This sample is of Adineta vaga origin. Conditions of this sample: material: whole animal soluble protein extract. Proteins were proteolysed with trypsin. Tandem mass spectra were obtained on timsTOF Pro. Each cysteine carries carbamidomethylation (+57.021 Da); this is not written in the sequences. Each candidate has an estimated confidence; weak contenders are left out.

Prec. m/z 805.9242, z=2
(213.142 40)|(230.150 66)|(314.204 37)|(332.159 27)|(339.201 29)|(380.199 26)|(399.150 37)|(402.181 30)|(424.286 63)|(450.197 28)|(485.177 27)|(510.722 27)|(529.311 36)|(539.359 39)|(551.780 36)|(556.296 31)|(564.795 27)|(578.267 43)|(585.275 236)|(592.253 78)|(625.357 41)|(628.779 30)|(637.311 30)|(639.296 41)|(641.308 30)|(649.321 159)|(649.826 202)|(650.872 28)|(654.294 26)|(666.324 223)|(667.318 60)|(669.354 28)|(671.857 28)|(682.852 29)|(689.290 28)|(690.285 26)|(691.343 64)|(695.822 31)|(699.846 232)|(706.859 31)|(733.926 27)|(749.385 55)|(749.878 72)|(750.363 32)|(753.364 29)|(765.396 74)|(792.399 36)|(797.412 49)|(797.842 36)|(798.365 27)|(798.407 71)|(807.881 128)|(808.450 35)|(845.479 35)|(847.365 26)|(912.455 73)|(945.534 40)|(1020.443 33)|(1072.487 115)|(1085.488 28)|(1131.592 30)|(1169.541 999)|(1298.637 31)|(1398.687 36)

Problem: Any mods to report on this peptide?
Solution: Nope.

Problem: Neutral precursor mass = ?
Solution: Neutral mass: 1609.834 Da; formula: (m/z − 1.00728) × 2.

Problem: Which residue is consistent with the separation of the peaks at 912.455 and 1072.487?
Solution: Between the peaks lies a gap of 160.032, matching cysteine (C) with carbamidomethylation, for which the residue mass is 160.031.

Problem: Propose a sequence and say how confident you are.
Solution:
* LVTKPCFVGEGFTR (prob. 0.99)

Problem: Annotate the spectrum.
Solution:
y10: 1169.541
y10++: 585.275
y12++: 699.846
y6: 666.324
y11++ isotope: 649.826
y11++: 649.321
y9: 1072.487
y7: 765.396
y8: 912.455
int TK: 230.150
y12-NH3++: 691.343
b4-H2O: 424.286
y13++: 749.385
precursor-NH3++: 797.412
b8: 945.534
b5: 539.359
b3: 314.204
y12: 1398.687
b10: 1131.592

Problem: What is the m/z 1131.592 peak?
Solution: m/z 1131.592: b10, the first 10 residues (LVTKPCFVGE), charge 1+.

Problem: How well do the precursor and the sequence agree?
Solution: With a calculated m/z of 805.9216, the error comes to +3.2 ppm.